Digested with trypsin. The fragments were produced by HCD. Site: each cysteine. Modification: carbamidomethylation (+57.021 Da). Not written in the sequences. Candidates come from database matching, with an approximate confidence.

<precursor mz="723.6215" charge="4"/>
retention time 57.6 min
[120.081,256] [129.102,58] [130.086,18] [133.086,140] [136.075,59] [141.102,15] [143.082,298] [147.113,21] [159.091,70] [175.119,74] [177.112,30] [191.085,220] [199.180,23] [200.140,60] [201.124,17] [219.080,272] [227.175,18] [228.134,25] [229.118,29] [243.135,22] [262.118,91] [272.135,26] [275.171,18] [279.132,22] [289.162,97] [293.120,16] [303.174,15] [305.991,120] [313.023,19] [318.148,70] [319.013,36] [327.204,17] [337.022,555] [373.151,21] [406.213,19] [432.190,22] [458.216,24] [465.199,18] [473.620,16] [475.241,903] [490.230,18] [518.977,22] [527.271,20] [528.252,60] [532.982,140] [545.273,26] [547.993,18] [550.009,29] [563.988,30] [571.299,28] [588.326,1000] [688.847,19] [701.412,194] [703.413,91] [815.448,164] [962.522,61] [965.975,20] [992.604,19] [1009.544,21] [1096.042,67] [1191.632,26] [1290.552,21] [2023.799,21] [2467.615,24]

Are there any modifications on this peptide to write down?
No modifications to list.

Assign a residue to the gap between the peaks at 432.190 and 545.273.
The two peaks differ by 113.083; this matches leucine or isoleucine (L/I), residue mass 113.084.

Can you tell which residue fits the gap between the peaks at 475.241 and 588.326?
The gap is 113.085, which matches leucine or isoleucine (L/I), residue mass 113.084.

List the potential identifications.
SMVNLMDRDGNGKLGLVEFNILWNR (confident)

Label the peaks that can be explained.
120.081 (F immonium) | 159.091 (W immonium) | 175.119 (y1) | 191.085 (a2) | 199.180 (int(IL-CO)) | 200.140 (int(NL-CO)) | 201.124 (int(VE-CO)) | 219.080 (b2) | 227.175 (int(IL)) | 228.134 (int(NL)) | 229.118 (int(VE)) | 262.118 (int(FN)) | 272.135 (y2-NH3) | 289.162 (y2) | 318.148 (b3) | 327.204 (int(VNL)) | 432.190 (b4) | 458.216 (y3-NH3) | 475.241 (y3) | 490.230 (int(VEFN)) | 527.271 (b5-H2O) | 528.252 (b5-NH3) | 545.273 (b5) | 571.299 (y4-NH3) | 588.326 (y4) | 701.412 (y5) | 815.448 (y6) | 962.522 (y7) | 1096.042 (b20++) | 1290.552 (b12)